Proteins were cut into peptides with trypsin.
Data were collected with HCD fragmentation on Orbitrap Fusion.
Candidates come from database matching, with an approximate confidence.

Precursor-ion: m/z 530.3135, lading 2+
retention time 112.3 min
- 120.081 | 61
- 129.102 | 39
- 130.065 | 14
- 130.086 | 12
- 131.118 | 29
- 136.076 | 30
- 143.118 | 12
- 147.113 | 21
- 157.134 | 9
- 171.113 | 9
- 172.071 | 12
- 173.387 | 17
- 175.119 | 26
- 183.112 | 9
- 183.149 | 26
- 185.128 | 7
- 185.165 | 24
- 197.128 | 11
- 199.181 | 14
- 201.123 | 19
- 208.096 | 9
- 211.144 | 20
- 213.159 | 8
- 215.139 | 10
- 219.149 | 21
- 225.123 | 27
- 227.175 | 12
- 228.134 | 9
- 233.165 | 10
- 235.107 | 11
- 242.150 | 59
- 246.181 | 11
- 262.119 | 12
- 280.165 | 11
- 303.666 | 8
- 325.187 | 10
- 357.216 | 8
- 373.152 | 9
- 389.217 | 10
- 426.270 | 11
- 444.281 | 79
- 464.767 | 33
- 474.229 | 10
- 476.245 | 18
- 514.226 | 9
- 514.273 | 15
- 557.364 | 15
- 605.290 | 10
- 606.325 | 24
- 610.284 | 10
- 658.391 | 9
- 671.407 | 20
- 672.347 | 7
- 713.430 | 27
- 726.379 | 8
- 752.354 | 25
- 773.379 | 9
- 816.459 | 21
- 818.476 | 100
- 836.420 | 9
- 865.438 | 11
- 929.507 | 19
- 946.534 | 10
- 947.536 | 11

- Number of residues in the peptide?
  It contains 9 residues.

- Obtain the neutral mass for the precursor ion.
  Take the m/z, subtract 1.00728, multiply what remains by 2, and you get 1058.612 Da.

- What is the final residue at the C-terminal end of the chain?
  Lysine, written K.

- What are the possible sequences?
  {"IQFNIPTVK": "firm"}

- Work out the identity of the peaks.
  147.11	y(1)
246.18	y(2)
444.28	y(4)
557.36	y(5)
671.41	y(6)
818.48	y(7)
946.53	y(8)
242.15	b(2)
389.22	b(3)
129.10	y(1)-H2O
130.09	y(1)-NH3
426.27	y(4)-H2O
929.51	y(8)-NH3
464.77	y(8)-H2O++
225.12	b(2)-NH3
183.11	int(TV-H2O)
183.15	int(IP-CO)
201.12	int(TV)
211.14	int(IP)
228.13	int(NI)
262.12	int(FN)
325.19	int(NIP)
120.08	Imm-F
947.54	y(8) iso1

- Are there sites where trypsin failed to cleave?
  None present.

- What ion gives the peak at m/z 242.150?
  For m/z 242.150, the assignment is b(2): the first 2 residues (IQ), charge 1+.